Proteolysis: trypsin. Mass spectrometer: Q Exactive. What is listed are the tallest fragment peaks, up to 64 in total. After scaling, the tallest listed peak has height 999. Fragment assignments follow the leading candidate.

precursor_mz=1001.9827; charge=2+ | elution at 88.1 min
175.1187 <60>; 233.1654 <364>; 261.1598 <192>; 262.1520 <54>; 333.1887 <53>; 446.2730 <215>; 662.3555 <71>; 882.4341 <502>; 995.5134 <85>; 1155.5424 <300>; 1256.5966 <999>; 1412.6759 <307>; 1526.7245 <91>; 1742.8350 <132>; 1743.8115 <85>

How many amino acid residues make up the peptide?
It has 18 residues.

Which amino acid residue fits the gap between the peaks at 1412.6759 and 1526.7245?
The separation is 114.0486, consistent with asparagine (N) at residue mass 114.0429.

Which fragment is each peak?
175.1187: y1; 233.1654: a2; 261.1598: b2; 262.1520: y2; 333.1887: y3; 446.2730: y4; 662.3555: y6; 882.4341: y8; 995.5134: y9; 1155.5424: y10; 1256.5966: y11; 1412.6759: y13; 1526.7245: y14; 1742.8350: y16

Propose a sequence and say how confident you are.
FITDNGVTC(cam)LGYTDLASR
ID confidence: 0.99

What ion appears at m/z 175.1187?
m/z: 175.1187 | Ion: y1 | Description: the last residue (R), charge 1+

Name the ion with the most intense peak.
That's y11 at m/z 1256.5966, in other words the last 11 residues (TCLGYTDLASR), charge 1+.

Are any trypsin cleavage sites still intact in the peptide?
No missed sites.